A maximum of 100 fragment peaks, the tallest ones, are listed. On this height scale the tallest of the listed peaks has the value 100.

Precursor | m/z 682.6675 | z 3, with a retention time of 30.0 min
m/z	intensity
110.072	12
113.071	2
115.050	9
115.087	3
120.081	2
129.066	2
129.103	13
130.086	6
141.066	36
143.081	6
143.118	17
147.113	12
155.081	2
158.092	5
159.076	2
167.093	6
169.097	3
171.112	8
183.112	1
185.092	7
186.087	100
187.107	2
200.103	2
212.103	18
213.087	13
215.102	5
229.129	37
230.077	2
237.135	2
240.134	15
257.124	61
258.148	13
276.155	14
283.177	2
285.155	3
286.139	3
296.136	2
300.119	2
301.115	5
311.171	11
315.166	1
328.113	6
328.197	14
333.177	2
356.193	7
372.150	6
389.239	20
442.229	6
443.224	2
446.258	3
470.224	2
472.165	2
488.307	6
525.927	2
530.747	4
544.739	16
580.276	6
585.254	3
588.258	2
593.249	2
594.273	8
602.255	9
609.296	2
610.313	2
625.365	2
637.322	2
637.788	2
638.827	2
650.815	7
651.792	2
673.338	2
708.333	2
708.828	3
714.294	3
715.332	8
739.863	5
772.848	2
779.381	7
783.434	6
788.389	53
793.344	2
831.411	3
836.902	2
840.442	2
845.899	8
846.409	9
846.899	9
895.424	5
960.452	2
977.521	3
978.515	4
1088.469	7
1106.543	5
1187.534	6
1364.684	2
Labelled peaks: 147.113 [y1] | 276.155 [y2] | 389.239 [y3] | 488.307 [y4] | 625.365 [y5] | 783.434 [y7] | 977.521 [y8] | 1106.543 [y9] | 638.827 [y11²⁺] | 739.863 [y13²⁺] | 788.389 [y14²⁺] | 845.899 [y15²⁺] | 115.050 [b2] | 186.087 [b3] | 257.124 [b4] | 356.193 [b5] | 129.103 [y1-H2O] | 130.086 [y1-NH3] | 258.148 [y2-H2O] | 673.338 [y12-H2O²⁺] | 779.381 [y14-H2O²⁺] | 836.902 [y15-H2O²⁺] | 158.092 [a3] | 229.129 [a4] | 328.197 [a5] | 115.087 [internal AA-CO] | 129.066 [internal GA] | 141.066 [internal SA-H2O] | 143.081 [internal AA] | 143.118 [internal AV-CO] | 159.076 [internal SA] | 171.112 [internal AV] | 185.092 [internal DP-CO] | 187.107 [internal VD-CO] | 200.103 [internal GAA] | 213.087 [internal DP] | 215.102 [internal VD] | 237.135 [internal HV] | 286.139 [internal AVD] | 296.136 [internal SAH] | 300.119 [internal PDS] | 328.113 [internal DPD] | 470.224 [internal PDSGL] | 110.072 [H immonium]
Proposed peptide: GGAAVDPDSGLEH(cam)SAHVLEK - moderate / GGAAVDPDSGLE(cam)HSAHVLEK - very weak
These differ only in where the modification sits.

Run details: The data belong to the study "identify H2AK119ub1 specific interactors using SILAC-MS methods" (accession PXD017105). The analysed material came from Homo sapiens. Conditions of this sample: strain: HEK293T; material: nuclear extract pull-down; extract: mononucleosome pull-down, in-gel digest; bait: H2AK119ub1 mononucleosome and unmodified H2A mononucleosome mixed. Digested with trypsin. How were the spectra acquired? On Q Exactive, using HCD.